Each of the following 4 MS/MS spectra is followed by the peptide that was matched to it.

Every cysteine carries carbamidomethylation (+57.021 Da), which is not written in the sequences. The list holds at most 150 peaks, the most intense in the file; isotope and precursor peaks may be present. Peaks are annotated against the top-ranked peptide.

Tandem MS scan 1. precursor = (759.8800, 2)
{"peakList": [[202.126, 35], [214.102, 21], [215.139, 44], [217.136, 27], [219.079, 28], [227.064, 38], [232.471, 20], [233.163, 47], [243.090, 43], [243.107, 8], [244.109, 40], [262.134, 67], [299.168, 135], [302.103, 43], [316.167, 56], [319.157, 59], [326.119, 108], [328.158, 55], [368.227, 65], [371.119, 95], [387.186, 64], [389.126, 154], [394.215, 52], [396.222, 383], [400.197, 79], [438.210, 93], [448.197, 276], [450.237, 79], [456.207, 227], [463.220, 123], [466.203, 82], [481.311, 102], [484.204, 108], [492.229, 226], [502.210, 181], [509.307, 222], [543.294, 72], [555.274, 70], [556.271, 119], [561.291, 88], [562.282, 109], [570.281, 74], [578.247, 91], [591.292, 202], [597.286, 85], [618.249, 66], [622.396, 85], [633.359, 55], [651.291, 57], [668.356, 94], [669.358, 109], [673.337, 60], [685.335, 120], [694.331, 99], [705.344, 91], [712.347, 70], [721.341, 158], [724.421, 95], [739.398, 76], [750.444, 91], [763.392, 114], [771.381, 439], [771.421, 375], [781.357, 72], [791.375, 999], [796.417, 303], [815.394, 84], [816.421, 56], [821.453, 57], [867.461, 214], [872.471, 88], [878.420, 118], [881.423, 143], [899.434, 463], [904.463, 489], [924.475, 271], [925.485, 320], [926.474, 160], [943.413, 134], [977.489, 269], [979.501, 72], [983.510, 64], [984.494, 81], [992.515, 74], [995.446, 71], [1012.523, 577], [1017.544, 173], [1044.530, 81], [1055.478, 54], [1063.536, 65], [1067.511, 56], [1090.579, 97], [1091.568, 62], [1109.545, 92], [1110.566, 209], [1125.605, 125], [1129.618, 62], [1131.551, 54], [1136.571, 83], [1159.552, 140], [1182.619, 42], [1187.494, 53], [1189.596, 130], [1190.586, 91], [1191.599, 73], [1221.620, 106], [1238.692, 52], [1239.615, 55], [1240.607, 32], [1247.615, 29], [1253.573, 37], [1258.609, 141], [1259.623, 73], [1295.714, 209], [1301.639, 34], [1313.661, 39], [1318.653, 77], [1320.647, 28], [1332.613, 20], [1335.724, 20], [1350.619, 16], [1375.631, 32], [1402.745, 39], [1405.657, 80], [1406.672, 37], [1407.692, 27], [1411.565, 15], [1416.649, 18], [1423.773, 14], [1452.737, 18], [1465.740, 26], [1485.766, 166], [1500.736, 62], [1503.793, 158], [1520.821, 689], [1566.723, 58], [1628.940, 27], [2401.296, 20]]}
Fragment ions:
  492.23 y4
  591.29 y5 +V
  791.38 y7 +AE
  904.46 y8 +I
  1017.54 y9 +L
  1189.60 y11 +GD
  1318.65 y12 +E
  1405.66 y13 +S
  387.19 b4
  502.21 b5 +D
  694.33 y13-H2O(2+)
  484.20 b5-H2O
  597.29 b6-H2O
  1239.62 b12-H2O
  1406.67 y13 M+1
Assignment: ISEGDLIAEVETDK - 99%
Mass error: -0.4 ppm
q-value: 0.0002
Neutral mass: 1517.745 Da

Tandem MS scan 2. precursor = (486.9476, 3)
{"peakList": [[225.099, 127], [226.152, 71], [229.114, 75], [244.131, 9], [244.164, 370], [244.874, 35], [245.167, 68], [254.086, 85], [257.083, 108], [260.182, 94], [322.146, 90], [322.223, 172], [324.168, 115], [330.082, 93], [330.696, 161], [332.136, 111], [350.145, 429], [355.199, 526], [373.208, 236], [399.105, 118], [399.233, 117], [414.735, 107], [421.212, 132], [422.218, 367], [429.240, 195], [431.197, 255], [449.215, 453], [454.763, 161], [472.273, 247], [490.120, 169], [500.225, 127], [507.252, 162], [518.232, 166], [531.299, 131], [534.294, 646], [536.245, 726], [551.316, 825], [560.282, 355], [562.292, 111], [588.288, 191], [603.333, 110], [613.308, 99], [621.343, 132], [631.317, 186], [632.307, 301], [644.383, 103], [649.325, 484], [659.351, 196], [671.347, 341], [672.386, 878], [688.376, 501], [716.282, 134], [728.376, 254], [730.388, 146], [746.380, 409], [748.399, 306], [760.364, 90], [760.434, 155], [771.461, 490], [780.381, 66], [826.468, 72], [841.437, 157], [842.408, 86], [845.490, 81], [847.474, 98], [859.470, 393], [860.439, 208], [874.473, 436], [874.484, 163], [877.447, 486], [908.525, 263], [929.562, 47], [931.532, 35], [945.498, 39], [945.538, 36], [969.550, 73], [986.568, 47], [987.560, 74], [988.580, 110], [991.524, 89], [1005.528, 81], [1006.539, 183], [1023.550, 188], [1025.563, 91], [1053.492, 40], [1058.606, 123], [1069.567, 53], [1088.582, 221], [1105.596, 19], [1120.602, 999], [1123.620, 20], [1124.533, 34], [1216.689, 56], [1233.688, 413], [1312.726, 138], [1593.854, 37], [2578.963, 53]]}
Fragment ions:
  244.16 y2 +PK
  373.21 y3 +E
  472.27 y4 +V
  672.39 y6 +SI
  771.46 y7 +V
  908.53 y8 +H
  454.76 y8(2+)
  1023.55 y9 +D
  1120.60 y10 +P
  1233.69 y11 +L
  226.15 b2 +KP
  551.32 b5 +LPD
  688.38 b6 +H
  874.47 b8 +VS
  987.56 b9 +I
  1312.73 b12 +VEP
  355.20 y3-H2O
  1005.53 y9-H2O
  1006.54 y9-NH3
  534.29 b5-NH3
  671.35 b6-NH3
  969.55 b9-H2O
  324.17 int. HVS
  350.15 int. PDH
  449.22 int. PDHV
  536.25 int. PDHVS
  560.28 int. PLPDH
  649.33 int. PDHVSI
  659.35 int. PLPDHV
  245.17 y2 M+1
Assignment: KPLPDHVSIVEPK - 99%
Mass error: -2.2 ppm
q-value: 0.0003
Neutral mass: 1457.821 Da

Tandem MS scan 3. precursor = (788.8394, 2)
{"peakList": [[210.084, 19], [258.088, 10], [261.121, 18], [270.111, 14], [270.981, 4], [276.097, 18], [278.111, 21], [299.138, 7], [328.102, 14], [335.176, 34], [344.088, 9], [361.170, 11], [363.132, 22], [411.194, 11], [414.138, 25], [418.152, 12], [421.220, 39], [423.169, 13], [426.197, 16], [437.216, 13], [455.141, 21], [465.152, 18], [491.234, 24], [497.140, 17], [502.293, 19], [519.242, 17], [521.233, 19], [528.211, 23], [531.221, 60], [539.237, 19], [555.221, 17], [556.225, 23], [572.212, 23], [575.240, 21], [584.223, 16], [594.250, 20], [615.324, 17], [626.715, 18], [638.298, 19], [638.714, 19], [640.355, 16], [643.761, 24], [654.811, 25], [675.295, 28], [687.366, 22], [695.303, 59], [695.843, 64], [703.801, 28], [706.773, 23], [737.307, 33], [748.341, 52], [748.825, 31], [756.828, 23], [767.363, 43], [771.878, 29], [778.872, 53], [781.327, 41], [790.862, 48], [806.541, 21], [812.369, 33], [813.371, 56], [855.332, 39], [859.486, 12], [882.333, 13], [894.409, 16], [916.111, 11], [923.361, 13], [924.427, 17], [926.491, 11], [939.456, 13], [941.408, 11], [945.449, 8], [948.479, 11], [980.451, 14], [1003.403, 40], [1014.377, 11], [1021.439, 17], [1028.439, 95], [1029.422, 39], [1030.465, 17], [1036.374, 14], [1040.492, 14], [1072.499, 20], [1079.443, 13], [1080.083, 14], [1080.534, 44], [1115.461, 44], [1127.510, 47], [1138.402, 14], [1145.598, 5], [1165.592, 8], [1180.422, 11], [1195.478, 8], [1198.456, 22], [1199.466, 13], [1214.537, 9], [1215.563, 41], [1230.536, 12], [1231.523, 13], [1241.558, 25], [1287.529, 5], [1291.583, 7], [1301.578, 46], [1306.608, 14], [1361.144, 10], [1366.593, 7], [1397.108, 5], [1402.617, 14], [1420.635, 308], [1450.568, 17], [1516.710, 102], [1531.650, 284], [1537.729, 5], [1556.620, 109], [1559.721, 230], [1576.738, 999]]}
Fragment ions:
  491.23 y4
  638.30 y5 +F
  812.37 y7 +SS
  941.41 y8 +E
  1028.44 y9 +S
  1127.51 y10 +V
  1214.54 y11 +S
  1301.58 y12 +S
  276.10 b2 +M(ox)Q
  363.13 b3 +S
  258.09 b2-H2O
  531.22 b5-H2O
Assignment: M(ox)QSSVSESSFQMGR - 90%
Mass error: -0.9 ppm
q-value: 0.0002
Neutral mass: 1575.664 Da

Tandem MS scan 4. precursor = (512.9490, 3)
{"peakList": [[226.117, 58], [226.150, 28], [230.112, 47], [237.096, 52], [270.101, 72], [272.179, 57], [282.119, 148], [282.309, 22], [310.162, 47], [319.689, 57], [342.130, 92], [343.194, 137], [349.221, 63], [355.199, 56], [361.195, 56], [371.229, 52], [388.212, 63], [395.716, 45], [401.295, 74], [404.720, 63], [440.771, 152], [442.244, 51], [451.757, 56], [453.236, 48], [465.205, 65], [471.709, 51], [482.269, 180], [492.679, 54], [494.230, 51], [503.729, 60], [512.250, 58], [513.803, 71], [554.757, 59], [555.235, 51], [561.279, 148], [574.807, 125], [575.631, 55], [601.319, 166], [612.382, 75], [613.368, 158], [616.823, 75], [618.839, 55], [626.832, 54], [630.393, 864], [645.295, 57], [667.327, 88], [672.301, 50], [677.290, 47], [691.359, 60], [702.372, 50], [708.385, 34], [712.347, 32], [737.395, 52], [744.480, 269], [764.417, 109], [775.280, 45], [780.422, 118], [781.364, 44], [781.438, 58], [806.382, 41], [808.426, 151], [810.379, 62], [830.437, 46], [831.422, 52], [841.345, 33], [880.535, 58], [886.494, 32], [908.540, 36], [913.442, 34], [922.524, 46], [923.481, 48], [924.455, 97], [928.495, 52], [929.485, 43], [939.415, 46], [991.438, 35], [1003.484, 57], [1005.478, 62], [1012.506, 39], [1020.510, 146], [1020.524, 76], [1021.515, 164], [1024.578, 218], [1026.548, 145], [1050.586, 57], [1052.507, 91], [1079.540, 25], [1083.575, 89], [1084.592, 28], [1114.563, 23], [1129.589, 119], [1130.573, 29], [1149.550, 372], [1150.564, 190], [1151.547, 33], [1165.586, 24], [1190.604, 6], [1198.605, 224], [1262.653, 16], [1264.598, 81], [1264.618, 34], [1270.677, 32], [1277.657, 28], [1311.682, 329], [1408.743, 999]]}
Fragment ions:
  601.32 y5
  702.37 y6 +T
  830.44 y7 +Q
  1083.58 y9 +RP
  1198.61 y10 +D
  1311.68 y11 +L
  1408.74 y12 +P
  574.81 b10(2+)
  1277.66 b11 +E
  371.23 y3-H2O
  1130.57 b10-H2O
  342.13 int. PDE
  482.27 int. PLDR
Assignment: KPLDRPQTPDELK - 99%
Mass error: -3.6 ppm
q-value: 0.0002
Neutral mass: 1535.825 Da

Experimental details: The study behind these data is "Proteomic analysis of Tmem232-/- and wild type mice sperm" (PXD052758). The sample was taken from Mus musculus. Cleaved with trypsin. Instrument: timsTOF Pro. Multiply charged fragments may be listed at their singly charged m/z, since the data were charge-deconvoluted.